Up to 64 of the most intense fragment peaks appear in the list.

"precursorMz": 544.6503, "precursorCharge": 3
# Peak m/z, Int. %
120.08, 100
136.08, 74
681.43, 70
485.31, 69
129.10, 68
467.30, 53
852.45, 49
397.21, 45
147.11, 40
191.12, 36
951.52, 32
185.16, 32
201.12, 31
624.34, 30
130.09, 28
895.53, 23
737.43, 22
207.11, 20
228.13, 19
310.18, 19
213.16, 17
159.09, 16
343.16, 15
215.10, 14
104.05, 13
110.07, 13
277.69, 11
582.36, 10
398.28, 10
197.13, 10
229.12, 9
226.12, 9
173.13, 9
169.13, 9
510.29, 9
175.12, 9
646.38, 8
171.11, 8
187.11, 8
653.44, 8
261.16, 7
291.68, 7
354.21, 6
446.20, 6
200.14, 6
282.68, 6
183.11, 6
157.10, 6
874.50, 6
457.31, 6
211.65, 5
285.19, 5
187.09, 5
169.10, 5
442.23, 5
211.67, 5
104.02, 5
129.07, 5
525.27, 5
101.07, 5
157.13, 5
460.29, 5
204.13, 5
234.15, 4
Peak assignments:
* 147.11 = y1 +K
* 310.18 = y2 +Y
* 397.21 = y3 +S
* 510.29 = y4 +I
* 624.34 = y5 +N
* 852.45 = y7 +DI
* 951.52 = y8 +V
* 285.19 = b3 +KGV
* 398.28 = b4 +L
* 485.31 = b5 +S
* 582.36 = b6 +P
* 291.68 = b6^2
* 681.43 = b7 +V
* 895.53 = b9 +VD
* 129.10 = y1-H2O
* 130.09 = y1-NH3
* 169.10 = b2-NH3
* 467.30 = b5-H2O
* 282.68 = b6-H2O^2
* 457.31 = a5
* 653.44 = a7
* 157.10 = GV internal
* 169.13 = PV-CO internal
* 173.13 = LS-CO internal
* 183.11 = LS-H2O internal
* 185.16 = VL-CO internal
* 187.11 = VD-CO internal
* 197.13 = PV internal
* 200.14 = IN-CO internal
* 201.12 = LS internal
* 213.16 = VL internal
* 215.10 = VD internal
* 228.13 = IN internal
* 229.12 = DI internal
* 343.16 = DIN internal
* 442.23 = VDIN internal
* 136.08 = Imm-Y
Peptide: KGVLSPVVDINISYK, 99%
PTMs: none; Intensity explained: 71%; Backbone bonds with an ion: 12 of 14; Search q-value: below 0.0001; Neutral mass: 1630.929 Da; Stretches of unproven order: K1-V3

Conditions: The biological source of the sample is Bacillus subtilis subsp. subtilis str. 168. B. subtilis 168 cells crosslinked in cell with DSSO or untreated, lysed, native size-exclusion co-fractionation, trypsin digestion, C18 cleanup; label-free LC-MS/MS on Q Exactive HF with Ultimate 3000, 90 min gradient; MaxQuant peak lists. Conditions of this sample: strain: 168. The protein sample was treated with trypsin for digestion.